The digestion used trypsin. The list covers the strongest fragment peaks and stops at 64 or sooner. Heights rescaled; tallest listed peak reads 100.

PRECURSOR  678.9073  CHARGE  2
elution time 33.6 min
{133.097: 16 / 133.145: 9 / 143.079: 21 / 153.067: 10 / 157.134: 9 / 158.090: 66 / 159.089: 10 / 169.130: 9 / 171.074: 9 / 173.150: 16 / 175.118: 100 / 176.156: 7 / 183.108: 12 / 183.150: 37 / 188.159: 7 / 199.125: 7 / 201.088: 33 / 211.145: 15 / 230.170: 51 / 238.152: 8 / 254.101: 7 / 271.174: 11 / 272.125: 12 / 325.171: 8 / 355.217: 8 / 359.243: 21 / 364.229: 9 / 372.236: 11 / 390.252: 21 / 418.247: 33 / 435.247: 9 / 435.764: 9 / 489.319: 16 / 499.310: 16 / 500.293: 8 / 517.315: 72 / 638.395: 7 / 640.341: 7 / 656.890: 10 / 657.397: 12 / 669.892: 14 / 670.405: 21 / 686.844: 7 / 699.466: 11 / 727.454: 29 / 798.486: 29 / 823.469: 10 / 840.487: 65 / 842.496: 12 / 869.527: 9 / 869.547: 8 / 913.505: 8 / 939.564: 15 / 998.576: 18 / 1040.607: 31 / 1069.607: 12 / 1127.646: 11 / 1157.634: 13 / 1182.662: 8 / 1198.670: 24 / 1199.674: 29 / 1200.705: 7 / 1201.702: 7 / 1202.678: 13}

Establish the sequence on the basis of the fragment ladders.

Precursor neutral mass is 1355.800 Da (m/z 678.9073, charge state 2+).

The y ladder begins at 19.018 (water plus a proton) and is read from the C-terminus:
y1 175.118: +156.100 = R
y3 359.243: +184.125 = a gap that could be A + L/I
y 840.487: +481.244 = residues left unassigned
y 939.564: +99.077 = V
y 1040.607: +101.043 = T
From the last y ion up to MH+: 316.20 = S with the terminal +229.16

With a proton (1.007) as the starting point, the b ladder from the N-terminus reads:
b2 418.247: +417.240 = a gap that could be G + M, or S + T, after taking off the terminal +229.16
b3 517.315: +99.068 = V
b5 727.454: +210.139 = a gap that could be L/I + P
b6 798.486: +71.032 = A
b7 869.527: +71.041 = A
b8 998.576: +129.049 = E
b9 1069.607: +71.031 = A
MH+ minus water minus the last b ion: 269.19 = a gap that could be L/I + R

Between the cleavages of b 1069.607 and y 175.118, by the precursor mass: 113.09 = L/I

Putting the steps together: [TMT6plex]-STV{210.139}AAEALR. This is not a full sequence. Mass does not tell L from I, so L stands for either.

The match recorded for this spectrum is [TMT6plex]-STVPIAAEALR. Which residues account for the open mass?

PI accounts for the 210.139 gap (calc. 210.137).
Peptide mass: 1355.798 Da (calculated).

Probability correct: 0.99
Fragment annotation: 175.118 is y1 +R, 359.243 is y3 +AL, 840.487 is y8, 939.564 is y9 +V, 1040.607 is y10 +T, 418.247 is b2 +[TMT6plex]-ST, 517.315 is b3 +V, 727.454 is b5 +PI, 798.486 is b6 +A, 869.527 is b7 +A, 998.576 is b8 +E, 1069.607 is b9 +A, 158.090 is y1-NH3, 271.174 is y2-NH3, 823.469 is y8-NH3, 499.310 is b3-H2O, 390.252 is a2, 489.319 is a3, 669.892 is precursor-H2O++, 670.405 is precursor-NH3++, 183.150 is internal PI-CO, 201.088 is internal AE, 211.145 is internal PI, 272.125 is internal AAE, 230.170 is cleaved tag